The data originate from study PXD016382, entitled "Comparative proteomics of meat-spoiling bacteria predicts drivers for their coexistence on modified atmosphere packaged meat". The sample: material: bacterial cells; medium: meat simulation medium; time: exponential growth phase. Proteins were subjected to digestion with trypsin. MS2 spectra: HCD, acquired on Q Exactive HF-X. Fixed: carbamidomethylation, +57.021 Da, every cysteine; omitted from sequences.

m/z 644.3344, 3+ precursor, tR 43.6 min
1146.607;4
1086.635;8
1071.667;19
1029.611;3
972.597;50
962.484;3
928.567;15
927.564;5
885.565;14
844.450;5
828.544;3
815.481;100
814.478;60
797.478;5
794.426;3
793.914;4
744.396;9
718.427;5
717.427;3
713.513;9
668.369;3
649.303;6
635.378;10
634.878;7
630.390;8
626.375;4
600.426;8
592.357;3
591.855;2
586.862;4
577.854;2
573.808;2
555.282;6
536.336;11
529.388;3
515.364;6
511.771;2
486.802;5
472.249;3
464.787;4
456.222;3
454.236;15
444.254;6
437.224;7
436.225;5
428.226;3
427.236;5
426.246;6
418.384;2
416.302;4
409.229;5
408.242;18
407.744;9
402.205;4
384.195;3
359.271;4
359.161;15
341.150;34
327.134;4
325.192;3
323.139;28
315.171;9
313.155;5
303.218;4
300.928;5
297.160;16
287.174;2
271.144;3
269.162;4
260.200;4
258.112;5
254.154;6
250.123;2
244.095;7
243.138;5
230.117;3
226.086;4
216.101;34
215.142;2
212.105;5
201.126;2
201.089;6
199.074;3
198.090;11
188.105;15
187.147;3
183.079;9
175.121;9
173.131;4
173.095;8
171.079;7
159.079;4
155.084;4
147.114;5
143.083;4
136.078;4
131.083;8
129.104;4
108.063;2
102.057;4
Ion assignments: 175.121 -> y1; 437.224 -> y3; 649.303 -> y5; 962.484 -> y8; 1146.607 -> y10; 573.808 -> y10(2+); 744.396 -> y14(2+); 844.450 -> y16(2+); 244.095 -> b2; 226.086 -> b2-H2O; 327.134 -> b3-H2O; 216.101 -> a2; 102.057 -> E immonium
Potential peptides:
1) NETVGNAVALANKPN[+0.9840]FDR (0.65)
Observed mass: 1929.981 Da